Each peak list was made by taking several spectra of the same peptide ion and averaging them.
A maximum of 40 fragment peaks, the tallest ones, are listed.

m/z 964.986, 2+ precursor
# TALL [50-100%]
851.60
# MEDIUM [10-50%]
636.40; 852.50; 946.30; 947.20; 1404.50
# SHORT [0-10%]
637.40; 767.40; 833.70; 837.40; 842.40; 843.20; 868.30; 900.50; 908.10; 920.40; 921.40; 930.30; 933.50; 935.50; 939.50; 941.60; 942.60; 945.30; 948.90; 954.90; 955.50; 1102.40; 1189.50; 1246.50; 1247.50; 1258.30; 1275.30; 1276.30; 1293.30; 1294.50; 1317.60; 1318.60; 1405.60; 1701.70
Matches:
- NIPSISAGSFSTMPVQHR (prob. 99%)
PTMs: none
Formula: C83H133N25O26S
Share of listed intensity explained: 63%
Protein match: Sphingosine N-acyltransferase lac1 (lac1, O59735)
Order taken from the database: P3-I5, P14-R18
Annotation: y5 at 636.40; y5 iso1 at 637.40; y6 at 767.40; y16^2 at 851.60; y7 at 868.30; y17^2 at 908.10; a10 at 946.30; y8 at 955.50; y9 at 1102.40; y10 at 1189.50; y11 at 1246.50; y11 iso1 at 1247.50; y12 at 1317.60; y12 iso1 at 1318.60; y13 at 1404.50; y13 iso1 at 1405.60; y16 at 1701.70

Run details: Species of origin: Schizosaccharomyces pombe. The peptide ions were fragmented by CID. MS2 resolution: low (0.5 m/z tolerance).